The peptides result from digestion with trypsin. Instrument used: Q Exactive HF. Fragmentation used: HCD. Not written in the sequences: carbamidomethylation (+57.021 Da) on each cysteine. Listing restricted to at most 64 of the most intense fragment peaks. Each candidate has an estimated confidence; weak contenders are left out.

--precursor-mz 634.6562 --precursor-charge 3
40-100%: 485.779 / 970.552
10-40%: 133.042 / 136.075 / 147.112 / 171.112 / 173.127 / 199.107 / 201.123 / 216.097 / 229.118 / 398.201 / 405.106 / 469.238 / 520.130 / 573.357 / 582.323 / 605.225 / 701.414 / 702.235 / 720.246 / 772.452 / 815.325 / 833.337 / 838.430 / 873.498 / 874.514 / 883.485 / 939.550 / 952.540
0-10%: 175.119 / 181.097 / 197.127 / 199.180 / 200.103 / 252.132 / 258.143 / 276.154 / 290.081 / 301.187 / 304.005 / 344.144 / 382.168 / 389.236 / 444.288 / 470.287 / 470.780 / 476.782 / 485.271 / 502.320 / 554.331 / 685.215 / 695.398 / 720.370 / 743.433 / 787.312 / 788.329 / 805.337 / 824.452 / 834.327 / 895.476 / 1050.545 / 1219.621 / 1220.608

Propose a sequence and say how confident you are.
1. SLCEDDLVPTAQALIEK: secure

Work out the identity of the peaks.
[(133.042, "immonium C(cam)"), (147.112, "y1+"), (171.112, "internal PT-CO"), (173.127, "a2+"), (181.097, "internal PT-H2O"), (197.127, "internal VP"), (199.107, "internal PT"), (200.103, "internal AQ"), (201.123, "b2+"), (229.118, "internal DL"), (258.143, "y2-H2O+"), (276.154, "y2+"), (290.081, "internal CE"), (344.144, "internal DDL"), (389.236, "y3+"), (398.201, "internal PTAQ"), (405.106, "internal CED"), (469.238, "internal PTAQA"), (485.779, "y9++"), (502.320, "y4+"), (520.130, "internal CEDD"), (573.357, "y5+"), (582.323, "internal PTAQAL"), (605.225, "b5+"), (701.414, "y6+"), (702.235, "b6-H2O+"), (720.246, "b6+"), (772.452, "y7+"), (805.337, "a7+"), (815.325, "b7-H2O+"), (833.337, "b7+"), (873.498, "y8+"), (952.540, "y9-H2O+"), (970.552, "y9+")]

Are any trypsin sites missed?
Missed cleavages: none.

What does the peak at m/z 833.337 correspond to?
The peak at m/z 833.337 is b7+: the first 7 residues (SLCEDDL), charge 1+.

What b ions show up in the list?
b2, b5, b6 and b7.

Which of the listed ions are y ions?
y1, y2, y3, y4, y5, y6, y7, y8 and y9.